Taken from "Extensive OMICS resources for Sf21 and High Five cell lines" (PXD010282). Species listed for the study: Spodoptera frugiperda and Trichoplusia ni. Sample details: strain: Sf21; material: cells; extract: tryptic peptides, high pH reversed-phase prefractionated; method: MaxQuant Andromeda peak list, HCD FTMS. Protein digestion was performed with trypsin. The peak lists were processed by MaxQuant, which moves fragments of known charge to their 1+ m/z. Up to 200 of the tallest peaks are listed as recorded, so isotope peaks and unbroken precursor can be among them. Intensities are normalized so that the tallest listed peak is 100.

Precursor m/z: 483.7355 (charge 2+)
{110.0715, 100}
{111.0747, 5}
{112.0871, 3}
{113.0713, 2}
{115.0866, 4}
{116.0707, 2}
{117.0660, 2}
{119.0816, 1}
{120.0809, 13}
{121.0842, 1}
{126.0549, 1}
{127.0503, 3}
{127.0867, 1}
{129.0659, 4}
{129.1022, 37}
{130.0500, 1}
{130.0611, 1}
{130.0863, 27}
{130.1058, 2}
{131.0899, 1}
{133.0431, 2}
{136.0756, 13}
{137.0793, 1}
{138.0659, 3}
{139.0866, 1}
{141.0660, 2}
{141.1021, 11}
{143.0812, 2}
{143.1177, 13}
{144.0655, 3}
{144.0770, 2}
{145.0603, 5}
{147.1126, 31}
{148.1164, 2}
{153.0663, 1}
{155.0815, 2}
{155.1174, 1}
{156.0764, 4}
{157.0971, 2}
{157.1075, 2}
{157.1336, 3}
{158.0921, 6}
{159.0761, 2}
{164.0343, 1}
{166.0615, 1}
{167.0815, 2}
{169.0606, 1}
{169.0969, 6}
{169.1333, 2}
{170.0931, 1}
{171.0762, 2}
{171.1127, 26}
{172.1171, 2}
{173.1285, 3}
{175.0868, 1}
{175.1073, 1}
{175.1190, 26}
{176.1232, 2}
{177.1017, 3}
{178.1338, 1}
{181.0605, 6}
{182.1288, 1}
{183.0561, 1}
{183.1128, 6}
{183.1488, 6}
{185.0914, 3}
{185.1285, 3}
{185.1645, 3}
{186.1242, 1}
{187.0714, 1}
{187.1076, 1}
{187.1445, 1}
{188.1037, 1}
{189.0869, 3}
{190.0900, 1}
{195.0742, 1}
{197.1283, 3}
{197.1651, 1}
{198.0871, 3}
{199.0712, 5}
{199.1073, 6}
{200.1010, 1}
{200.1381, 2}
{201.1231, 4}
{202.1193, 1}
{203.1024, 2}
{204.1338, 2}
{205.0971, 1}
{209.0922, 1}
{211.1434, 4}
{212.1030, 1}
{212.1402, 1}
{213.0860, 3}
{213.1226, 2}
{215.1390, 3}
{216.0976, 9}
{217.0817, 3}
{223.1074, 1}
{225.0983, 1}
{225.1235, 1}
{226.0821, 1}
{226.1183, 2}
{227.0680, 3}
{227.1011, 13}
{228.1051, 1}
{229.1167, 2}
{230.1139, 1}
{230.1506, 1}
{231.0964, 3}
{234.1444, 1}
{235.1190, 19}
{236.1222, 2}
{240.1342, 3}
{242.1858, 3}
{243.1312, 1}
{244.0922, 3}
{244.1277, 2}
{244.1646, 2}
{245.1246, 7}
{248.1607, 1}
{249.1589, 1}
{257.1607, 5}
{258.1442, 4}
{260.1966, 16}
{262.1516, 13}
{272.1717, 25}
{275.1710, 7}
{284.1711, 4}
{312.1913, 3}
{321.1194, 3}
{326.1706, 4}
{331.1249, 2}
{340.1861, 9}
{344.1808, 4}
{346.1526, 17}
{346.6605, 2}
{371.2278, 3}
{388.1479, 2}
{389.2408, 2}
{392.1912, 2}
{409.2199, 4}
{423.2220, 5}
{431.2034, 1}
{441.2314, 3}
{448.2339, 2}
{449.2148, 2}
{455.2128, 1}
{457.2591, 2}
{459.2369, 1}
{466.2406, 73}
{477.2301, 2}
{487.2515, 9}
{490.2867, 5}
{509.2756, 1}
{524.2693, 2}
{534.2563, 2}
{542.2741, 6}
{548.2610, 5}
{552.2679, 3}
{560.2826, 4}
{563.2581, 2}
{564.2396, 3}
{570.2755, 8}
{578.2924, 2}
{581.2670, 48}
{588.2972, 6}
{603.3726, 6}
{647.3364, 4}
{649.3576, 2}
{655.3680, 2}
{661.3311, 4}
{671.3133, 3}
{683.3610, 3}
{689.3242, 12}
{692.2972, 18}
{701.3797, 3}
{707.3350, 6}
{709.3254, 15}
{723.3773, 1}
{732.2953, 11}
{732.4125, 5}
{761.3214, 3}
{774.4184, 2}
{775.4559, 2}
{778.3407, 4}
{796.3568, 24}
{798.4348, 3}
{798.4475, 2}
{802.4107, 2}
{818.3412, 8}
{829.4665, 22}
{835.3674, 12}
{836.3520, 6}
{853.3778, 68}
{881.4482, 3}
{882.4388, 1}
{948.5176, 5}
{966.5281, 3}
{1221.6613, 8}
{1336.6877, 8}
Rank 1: LGSQDGFSR
Confidence: 99%
Competing matches: n/a
Calculated monoisotopic mass: 965.4567 Da
Error: -0.2 ppm
Share of listed intensity explained: 35%
Bonds covered: 8 of 8
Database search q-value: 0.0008
From protein: SFRICE_009065 (SFRICE_009065, A0A2H1V341)
Protein positions: 375-383
Protein's organism: Spodoptera frugiperda
Neutral mass: 965.456 Da
Residues whose order the peaks leave open: none
Assignments: 175.12: y1; 262.15: y2; 409.22: y3; 466.24: y4; 581.27: y5; 709.33: y6; 796.36: y7; 853.38: y8; 171.11: b2; 258.14: b3; 157.11: y1-H2O; 158.09: y1-NH3; 245.12: y2-NH3; 392.19: y3-NH3; 448.23: y4-H2O; 449.21: y4-NH3; 563.26: y5-H2O; 564.24: y5-NH3; 692.30: y6-NH3; 778.34: y7-H2O; 835.37: y8-H2O; 836.35: y8-NH3; 240.13: b3-H2O; 143.12: a2; 230.15: a3; 331.12: int(SQD); 388.15: int(GSQD); 112.09: Imm-R-NH3; 120.08: Imm-F; 121.08: Imm-F iso1; 172.12: b2 iso1; 176.12: y1 iso1